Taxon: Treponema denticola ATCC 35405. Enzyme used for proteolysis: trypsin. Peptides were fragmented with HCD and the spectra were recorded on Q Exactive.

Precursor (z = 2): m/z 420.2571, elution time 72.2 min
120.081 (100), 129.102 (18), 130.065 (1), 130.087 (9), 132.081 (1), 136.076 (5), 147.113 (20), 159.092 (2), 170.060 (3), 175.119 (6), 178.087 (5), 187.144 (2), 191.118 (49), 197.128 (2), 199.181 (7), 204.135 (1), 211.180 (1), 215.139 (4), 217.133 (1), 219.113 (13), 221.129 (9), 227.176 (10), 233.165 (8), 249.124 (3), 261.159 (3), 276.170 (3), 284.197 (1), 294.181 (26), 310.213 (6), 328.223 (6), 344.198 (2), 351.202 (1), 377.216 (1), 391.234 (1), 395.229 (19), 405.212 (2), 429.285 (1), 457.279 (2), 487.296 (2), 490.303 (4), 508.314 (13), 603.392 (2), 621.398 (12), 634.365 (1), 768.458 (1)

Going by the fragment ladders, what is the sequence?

The precursor has m/z 420.2571 and charge 2+, which gives a neutral mass of 838.500 Da.

y ions read from the C-terminal end; the starting point is water plus a proton (19.018):
y1 147.113: +128.095 = K
y2 294.181: +147.068 = F
y3 395.229: +101.048 = T
y4 508.314: +113.085 = L/I
y5 621.398: +113.084 = L/I
Intact peptide (MH+) less the final y ion: 218.11 = a gap that could be A + F

What the steps support is (218.11 Da)LLTFK; they leave the rest open. Leu and Ile weigh the same, so both are written L.

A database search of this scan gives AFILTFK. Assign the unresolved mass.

218.11: AF, 218.106 by calculation
The whole peptide comes to 838.495 Da, against 838.500 measured.

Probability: 0.99
Peak identities: 120.081 [immonium F], 129.102 [y1-H2O], 130.087 [y1-NH3], 147.113 [y1], 187.144 [int. LT-CO], 191.118 [a2], 197.128 [int. LT-H2O], 199.181 [int. IL-CO], 215.139 [int. LT], 219.113 [b2], 221.129 [int. TF-CO], 227.176 [int. IL], 233.165 [int. FI-CO], 249.124 [int. TF], 261.159 [int. FI], 276.170 [y2-H2O], 294.181 [y2], 310.213 [int. ILT-H2O], 328.223 [int. ILT], 377.216 [y3-H2O], 395.229 [y3], 490.303 [y4-H2O], 508.314 [y4], 603.392 [y5-H2O], 621.398 [y5]